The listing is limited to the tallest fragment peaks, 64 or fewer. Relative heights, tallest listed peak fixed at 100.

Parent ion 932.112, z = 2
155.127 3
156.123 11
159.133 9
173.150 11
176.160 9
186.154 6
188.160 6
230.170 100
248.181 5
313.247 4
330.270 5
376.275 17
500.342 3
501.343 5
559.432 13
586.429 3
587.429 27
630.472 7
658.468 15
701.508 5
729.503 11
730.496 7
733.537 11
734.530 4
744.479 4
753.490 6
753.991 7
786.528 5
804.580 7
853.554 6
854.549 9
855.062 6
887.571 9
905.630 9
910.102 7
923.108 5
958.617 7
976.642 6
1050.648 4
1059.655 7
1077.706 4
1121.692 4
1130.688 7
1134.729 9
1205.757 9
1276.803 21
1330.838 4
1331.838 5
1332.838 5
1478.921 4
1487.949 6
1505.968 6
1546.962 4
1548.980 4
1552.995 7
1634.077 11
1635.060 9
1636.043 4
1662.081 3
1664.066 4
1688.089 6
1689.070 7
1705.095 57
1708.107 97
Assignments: 230.170 [tag ion], 376.275 [y1], 559.432 [a1], 587.429 [b1], 630.472 [a2], 658.468 [b2], 701.508 [a3], 729.503 [b3], 733.537 [y2], 744.479 [b9++], 786.528 [b4], 804.580 [y3], 887.571 [b5], 905.630 [y4], 923.108 [prec-H2O++], 958.617 [b6], 976.642 [y5], 1059.655 [b7], 1077.706 [y6], 1130.688 [b8], 1134.729 [y7], 1205.757 [y8], 1276.803 [y9], 1487.949 [b9]
Peptide: [+229.1629]-K[+229.1629]AAGTATAK[+229.1629]K[+229.1629], probability 0.99
Elemental formula: C72[13C]16H155N17[15N]4O21
Calculated monoisotopic mass: 1862.2125 Da
Matched intensity: 46%
Bonds covered: 9 of 9
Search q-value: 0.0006
Neutral mass: 1862.209 Da
Residues whose order the peaks leave open: none

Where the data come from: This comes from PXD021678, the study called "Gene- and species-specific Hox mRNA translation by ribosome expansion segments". Biological source: Mus musculus. Conditions of this sample: strain: C3H/10T1/2; material: cell lysate; extract: 4xS1m aptamer RNA pulldown, RNase A eluate. Digested with trypsin. MS instrument: LTQ Orbitrap Elite | fragmentation: HCD.